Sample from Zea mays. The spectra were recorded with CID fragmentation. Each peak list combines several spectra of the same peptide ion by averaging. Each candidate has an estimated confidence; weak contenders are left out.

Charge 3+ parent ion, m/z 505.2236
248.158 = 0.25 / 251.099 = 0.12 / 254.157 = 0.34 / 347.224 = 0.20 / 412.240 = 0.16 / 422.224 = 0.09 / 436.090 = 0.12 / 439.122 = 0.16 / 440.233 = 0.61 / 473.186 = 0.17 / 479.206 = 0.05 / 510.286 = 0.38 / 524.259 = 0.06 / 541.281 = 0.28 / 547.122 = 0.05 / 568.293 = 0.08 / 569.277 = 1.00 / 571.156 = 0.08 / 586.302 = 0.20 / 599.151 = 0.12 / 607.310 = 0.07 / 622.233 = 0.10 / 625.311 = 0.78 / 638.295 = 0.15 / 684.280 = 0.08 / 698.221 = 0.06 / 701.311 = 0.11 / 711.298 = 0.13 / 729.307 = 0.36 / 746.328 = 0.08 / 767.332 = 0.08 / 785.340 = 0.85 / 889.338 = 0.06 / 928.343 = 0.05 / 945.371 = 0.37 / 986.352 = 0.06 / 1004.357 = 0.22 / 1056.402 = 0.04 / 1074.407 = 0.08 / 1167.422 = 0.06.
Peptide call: RPWEC(+57.02)C(+57.02)DYVTK
Confidence: 0.99
Could also be: n/a
Formula: C65H96N18O20S2; Matched intensity: 89%; Order taken from the database: R1-P2
Labelled peaks:
248.158,y2
347.224,y3
510.286,y4
625.311,y5
785.340,y6
945.371,y7
473.186,y7++
1074.407,y8
254.157,b2
440.233,b3
569.277,b4
729.307,b5
889.338,b6
1004.357,b7
1167.422,b8
684.280,b10++
607.310,y5-H2O
767.332,y6-H2O
928.343,y7-NH3
1056.402,y8-H2O
622.233,y9-NH3++
422.224,b3-H2O
711.298,b5-H2O
986.352,b7-H2O
412.240,a3
541.281,a4
701.311,a5
436.090,internal C(+57.02)C(+57.02)D
439.122,internal C(+57.02)DY
479.206,internal DYVT
599.151,internal C(+57.02)C(+57.02)DY